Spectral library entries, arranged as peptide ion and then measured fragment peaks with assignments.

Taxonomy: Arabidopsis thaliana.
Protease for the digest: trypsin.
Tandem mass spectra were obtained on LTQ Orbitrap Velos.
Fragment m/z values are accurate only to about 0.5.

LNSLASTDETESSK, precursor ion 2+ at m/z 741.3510
228.31, 29 <b2>
280.25, 20
297.27, 76 <b3-H2O>
315.29, 70 <b3>
321.31, 44 <y3>
367.43, 28
369.36, 32
382.38, 51
383.41, 70
386.40, 42
392.48, 29
400.44, 20 <a4>
410.43, 68 <b4-H2O>
428.36, 31 <b4>
450.36, 39 <y4>
453.43, 16
454.43, 33
471.49, 33
481.36, 79 <b5-H2O>
482.32, 27
499.37, 101 <b5>
547.33, 15
551.33, 73 <y5>
568.42, 40 <b6-H2O>
583.50, 26
586.39, 30 <b6>
610.02, 18
618.79, 30
619.47, 42
628.13, 46
633.50, 23
641.18, 17
651.46, 26
667.64, 14
669.43, 41 <b7-H2O>
674.82, 24
676.60, 36
680.42, 75 <y6>
684.12, 26
687.45, 42 <b7>
692.31, 18
714.87, 68
723.65, 500
732.42, 824 <precursor-H2O++>
777.44, 15 <y7-H2O>
784.61, 19
795.48, 162 <y7>
802.61, 31 <b8>
896.50, 227 <y8>
914.72, 23
930.56, 58
947.52, 51
965.56, 31 <y9-H2O>
983.53, 999 <y9>
997.66, 14
1018.68, 21
1036.58, 50 <y10-H2O>
1054.56, 722 <y10>
1125.67, 29
1143.55, 35 <b11-H2O>
1161.62, 52 <b11>
1167.62, 118 <y11>
1236.69, 33 <y12-H2O>
1254.65, 327 <y12>
Match probability: 99%

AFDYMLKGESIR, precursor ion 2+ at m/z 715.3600
334.34, 37 <b3>
365.06, 54
375.40, 52 <y3>
410.34, 33
437.41, 27
469.47, 25
476.48, 25
488.43, 79
504.47, 28 <y4>
540.31, 34
543.39, 39 <y5-H2O>
548.98, 151 <y9++>
561.40, 261 <y5>
565.39, 31
568.39, 33
580.48, 27
594.22, 37
600.24, 258 <a5>
606.60, 69
609.30, 81
614.57, 33
629.58, 323
638.05, 36
640.05, 56
644.34, 62
651.59, 69
661.69, 95
670.84, 184 <y11-H2O++>
682.24, 222
683.29, 106
689.51, 201 <y6>
696.74, 363
697.59, 488
705.75, 999
706.59, 462
721.67, 29
729.76, 50
734.79, 30
741.54, 56 <b6>
751.65, 28
774.77, 29
802.63, 168 <y7>
808.66, 33
821.65, 44
828.23, 116
854.19, 48
884.78, 45
900.78, 63
909.76, 133
914.61, 48
933.74, 162 <y8>
941.76, 45
951.60, 37
958.36, 78
966.26, 111
976.82, 28
984.63, 84
1003.69, 39
1014.95, 60
1055.38, 65
1096.67, 61 <y9>
1184.71, 25
1202.64, 31
1211.66, 39 <y10>
Match probability: 99%

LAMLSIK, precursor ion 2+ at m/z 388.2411
157.10, 121 <a2>
185.11, 195 <b2>
201.03, 18
260.41, 10 <y2>
271.18, 29
288.35, 56 <a3>
296.46, 25 <y5++>
316.30, 28 <b3>
347.42, 45 <y3>
352.37, 13
369.59, 20
370.38, 26
371.40, 65
374.00, 29
378.50, 65
379.59, 40
381.79, 18
401.48, 11
429.39, 11 <b4>
460.44, 81 <y4>
488.64, 12
516.52, 13
575.31, 29
591.42, 999 <y5>
662.49, 182 <y6>
Match probability: 99%